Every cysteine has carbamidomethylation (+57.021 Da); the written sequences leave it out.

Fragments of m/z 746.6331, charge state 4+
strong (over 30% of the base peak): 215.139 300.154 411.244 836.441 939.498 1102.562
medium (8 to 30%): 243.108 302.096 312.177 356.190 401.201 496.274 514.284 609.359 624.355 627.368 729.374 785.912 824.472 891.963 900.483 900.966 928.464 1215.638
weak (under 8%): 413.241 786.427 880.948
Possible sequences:
- TLGELLADDAGQQTLNQIYDSLNVVHR, 99%
PTMs: none
Theoretical neutral mass: 2982.5047 Da
Mass error: -0.5 ppm
Bond coverage: 15 of 26
Neutral mass: 2982.503 Da
Residues the ladder does not order: T1-L2, G3-E4, A7-D9, A10-Q13, N16-Q17, S21-L22, N23-V24, H26-R27
Peak annotations: y_2 at 312.177 | y_3 at 411.244 | y_5 at 624.355 | y_7 at 824.472 | y_8 at 939.498 | y_9 at 1102.562 | y_10 at 1215.638 | y_12^2+ at 729.374 | y_13^2+ at 785.912 | y_14^2+ at 836.441 | b_2 at 215.139 | b_4 at 401.201 | b_5 at 514.284 | b_6 at 627.368 | b_9 at 928.464 | y_15-NH3^2+ at 891.963 | b_5-H2O at 496.274 | b_6-H2O at 609.359 | int. NQ at 243.108 | int. LGE at 300.154 | int. ADD at 302.096 | int. LNQ at 356.190 | int. LGEL at 413.241

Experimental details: The sample derives from Pseudomonas putida KT2440. The sample: strain: PaW85 (KT2440 isogenic); material: whole cells; genotype: wild type; medium: M9 glucose + casamino acids; time: mid-log phase. Digestion of the proteins employed trypsin. Instrument for these spectra: LTQ Orbitrap XL.